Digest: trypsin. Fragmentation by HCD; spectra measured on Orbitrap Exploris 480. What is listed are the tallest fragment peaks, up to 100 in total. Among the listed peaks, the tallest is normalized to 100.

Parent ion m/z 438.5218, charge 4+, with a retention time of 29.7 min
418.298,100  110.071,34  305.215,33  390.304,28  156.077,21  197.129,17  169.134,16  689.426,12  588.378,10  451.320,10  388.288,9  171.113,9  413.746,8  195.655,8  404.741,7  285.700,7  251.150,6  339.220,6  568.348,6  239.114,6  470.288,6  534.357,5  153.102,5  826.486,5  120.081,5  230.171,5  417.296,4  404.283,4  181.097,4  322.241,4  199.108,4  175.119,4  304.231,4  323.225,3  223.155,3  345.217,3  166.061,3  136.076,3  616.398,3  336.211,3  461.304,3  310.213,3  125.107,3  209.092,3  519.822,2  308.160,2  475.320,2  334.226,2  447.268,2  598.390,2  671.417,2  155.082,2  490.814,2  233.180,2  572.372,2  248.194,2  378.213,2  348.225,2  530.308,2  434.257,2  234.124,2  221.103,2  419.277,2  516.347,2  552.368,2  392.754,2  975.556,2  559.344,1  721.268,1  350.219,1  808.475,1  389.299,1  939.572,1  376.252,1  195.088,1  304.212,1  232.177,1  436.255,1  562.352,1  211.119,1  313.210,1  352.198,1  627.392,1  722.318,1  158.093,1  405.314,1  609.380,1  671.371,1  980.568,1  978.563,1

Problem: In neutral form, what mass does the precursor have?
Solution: Multiplying (m/z − 1.00728) by 4 gives a neutral mass of 1750.058 Da.

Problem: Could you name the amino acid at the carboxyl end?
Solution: It is histidine (H).

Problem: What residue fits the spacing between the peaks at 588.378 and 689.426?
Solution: That is a gap of 101.048, so it matches threonine (T) (residue mass 101.048).

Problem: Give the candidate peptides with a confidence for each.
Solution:
1. [TMTpro]-IPTPVIHTK[TMTpro]H	99%

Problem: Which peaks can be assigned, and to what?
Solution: 156.077 [y1+] | 588.378 [y2+] | 689.426 [y3+] | 345.217 [y3++] | 826.486 [y4+] | 413.746 [y4++] | 939.572 [y5+] | 470.288 [y5++] | 519.822 [y6++] | 568.348 [y7++] | 418.298 [b1+] | 616.398 [b3+] | 671.417 [y3-H2O+] | 336.211 [y3-H2O++] | 808.475 [y4-H2O+] | 404.741 [y4-H2O++] | 559.344 [y7-H2O++] | 598.390 [b3-H2O+] | 390.304 [a1+] | 169.134 [int PV-CO] | 171.113 [int PT-CO] | 181.097 [int PT-H2O] | 197.129 [int PV] | 199.108 [int PT] | 211.119 [int HT-CO] | 221.103 [int HT-H2O] | 223.155 [int IH-CO] | 239.114 [int HT] | 251.150 [int IH] | 310.213 [int PVI] | 350.219 [int VIH] | 352.198 [int IHT] | 447.268 [int PVIH] | 516.347 [int TK[TMTpro]-H2O] | 534.357 [int TK[TMTpro]] | 110.071 [imm H] | 305.215 [intact tag]

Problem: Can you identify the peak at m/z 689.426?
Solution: Ion: y3+. m/z: 689.426. Corresponds to the last 3 residues (TKH), charge 1+.